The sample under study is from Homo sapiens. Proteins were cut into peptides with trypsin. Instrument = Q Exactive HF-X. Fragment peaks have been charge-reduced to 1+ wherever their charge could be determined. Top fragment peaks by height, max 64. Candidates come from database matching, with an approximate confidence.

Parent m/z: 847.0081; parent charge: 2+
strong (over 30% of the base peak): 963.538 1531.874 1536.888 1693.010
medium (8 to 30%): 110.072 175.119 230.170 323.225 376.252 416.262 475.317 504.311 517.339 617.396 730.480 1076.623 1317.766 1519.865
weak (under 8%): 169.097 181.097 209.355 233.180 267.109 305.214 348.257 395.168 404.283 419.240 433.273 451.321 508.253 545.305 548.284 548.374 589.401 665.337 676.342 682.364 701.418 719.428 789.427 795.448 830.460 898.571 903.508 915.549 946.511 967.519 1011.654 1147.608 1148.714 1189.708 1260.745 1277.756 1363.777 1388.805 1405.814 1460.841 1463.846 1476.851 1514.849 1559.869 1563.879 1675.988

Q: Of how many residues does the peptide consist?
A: Length: 13 residues.

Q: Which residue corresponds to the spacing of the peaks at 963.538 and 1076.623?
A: Taking the difference yields 113.085, in agreement with leucine or isoleucine (L/I), residue mass 113.084.

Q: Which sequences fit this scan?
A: (tmtpro)-AGALLPAIHEQLR 0.99

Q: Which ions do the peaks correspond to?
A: 110.07 (imm. H), 175.12 (y1), 305.21 (tag ion), 348.26 (a1), 376.25 (b1), 395.17 (HEQ internal), 416.26 (y3), 419.24 (PAIH internal), 433.27 (b2), 504.31 (b3), 508.25 (IHEQ internal), 545.31 (y4), 548.28 (PAIHE internal), 589.40 (a4), 617.40 (b4), 665.34 (y5-NH3), 676.34 (PAIHEQ internal), 682.36 (y5), 730.48 (b5), 795.45 (y6), 898.57 (b7), 946.51 (y8-NH3), 963.54 (y8), 1011.65 (b8), 1076.62 (y9), 1148.71 (b9), 1189.71 (y10), 1260.75 (y11), 1277.76 (b10), 1317.77 (y12), 1405.81 (b11), 1693.01 (p)

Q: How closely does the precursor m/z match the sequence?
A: Calculation gives m/z 847.0076, hence an error of +0.5 ppm.